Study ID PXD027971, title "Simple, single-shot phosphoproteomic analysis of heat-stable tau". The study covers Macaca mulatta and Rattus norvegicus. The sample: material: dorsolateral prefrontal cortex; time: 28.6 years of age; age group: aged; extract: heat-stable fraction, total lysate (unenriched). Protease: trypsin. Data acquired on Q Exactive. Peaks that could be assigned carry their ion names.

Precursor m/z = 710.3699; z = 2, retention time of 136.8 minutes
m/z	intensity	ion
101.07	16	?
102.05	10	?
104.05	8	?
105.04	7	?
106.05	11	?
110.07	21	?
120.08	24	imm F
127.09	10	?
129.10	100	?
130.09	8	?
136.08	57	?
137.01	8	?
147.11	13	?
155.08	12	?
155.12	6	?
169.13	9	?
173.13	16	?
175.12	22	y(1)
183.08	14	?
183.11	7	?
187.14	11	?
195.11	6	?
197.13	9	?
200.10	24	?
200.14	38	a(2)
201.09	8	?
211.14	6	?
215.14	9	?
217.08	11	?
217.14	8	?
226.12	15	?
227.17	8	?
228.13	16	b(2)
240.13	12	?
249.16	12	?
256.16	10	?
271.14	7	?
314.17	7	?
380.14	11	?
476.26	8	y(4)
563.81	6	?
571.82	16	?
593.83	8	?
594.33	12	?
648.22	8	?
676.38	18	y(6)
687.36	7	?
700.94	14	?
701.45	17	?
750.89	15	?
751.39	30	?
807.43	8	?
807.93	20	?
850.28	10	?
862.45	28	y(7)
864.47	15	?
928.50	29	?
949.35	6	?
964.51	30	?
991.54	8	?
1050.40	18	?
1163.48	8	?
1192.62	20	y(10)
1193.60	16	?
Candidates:
1. NLSDKWSLFGPR [very likely]
Modifications: none | Molecular formula: C65H98N18O18 | Bonds covered: 5 of 11 | Measured neutral mass: 1418.725 Da | Order taken from the database: N1-L2, S3-K5, S7-L8, F9-P11